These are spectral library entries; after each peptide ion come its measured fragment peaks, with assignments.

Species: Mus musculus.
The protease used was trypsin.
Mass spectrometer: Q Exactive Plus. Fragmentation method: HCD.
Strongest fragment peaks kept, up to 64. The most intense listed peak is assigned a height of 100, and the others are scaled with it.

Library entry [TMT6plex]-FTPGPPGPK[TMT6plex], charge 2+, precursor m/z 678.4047
110.07 14
120.08 9 imm F
136.08 6
155.08 10 internal-PG
156.12 1
158.09 3
159.09 3
164.92 2
173.15 7
175.12 5
175.16 4
176.16 7
186.15 5
188.16 9
230.17 100 tag ion
248.18 26
252.13 4 internal-PGP
272.19 1
301.21 2
314.20 2 y4++
315.26 4
343.25 5
349.19 2 internal-PGPP
349.24 17 a1
362.73 11 y5++
367.20 3
376.27 10 y1
377.24 38 b1
391.24 1 y6++
434.26 10
434.29 3
443.32 2
445.30 3
450.29 17 a2
460.27 3 b2-H2O
471.31 6
473.33 20 y2
478.28 36 b2
490.29 4 y8++
507.78 4
530.35 13 y3
540.33 3
542.35 2
559.34 3
560.27 2
567.33 4
569.34 3
627.40 29 y4
632.36 13 b4
649.93 9
656.39 5
669.40 5 parent-H2O++
721.40 3
722.40 3
724.45 26 y5
781.47 14 y6
800.44 3
878.53 29 y7
883.48 2 b7
979.57 3 y8
1014.55 3
1126.64 1
1197.67 4
1198.68 6
How sure: 99%

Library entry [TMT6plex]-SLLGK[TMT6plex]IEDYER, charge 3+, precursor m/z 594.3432
102.06 7 imm E
110.07 13
112.09 8 imm R-NH3
115.09 5
116.07 8
120.08 15
136.08 31 imm Y
147.05 10
158.09 16 y1-NH3
159.09 7
173.15 8
175.12 98 y1
175.16 6
176.16 6
186.15 6
188.16 9
230.17 100 tag ion
248.18 20
269.12 5
287.13 5 y2-NH3
289.21 6 a1
293.11 5 internal-YE
301.21 5
317.20 19 b1
341.16 5
376.27 76
402.25 9
402.29 7 a2
430.28 21 b2
431.28 25
441.17 10
463.31 6
467.22 75 y3
479.33 23 b5++
485.33 5
521.87 5
534.34 6
535.87 11 b6++
543.37 12 b3
576.33 17
577.32 5
582.25 11 y4
588.34 6 parent-H2O+++
600.39 16 b4
617.42 6
657.40 8
657.90 80 b8++
676.37 7 y9++
733.42 6
739.43 9 b9++
776.43 8
786.45 6
789.96 5
803.95 16 b10++
804.94 9
811.95 14
812.45 31
812.95 40
813.45 57
824.38 5 y6
1158.67 5
1159.68 6
1468.76 5
1470.78 6
How sure: 99%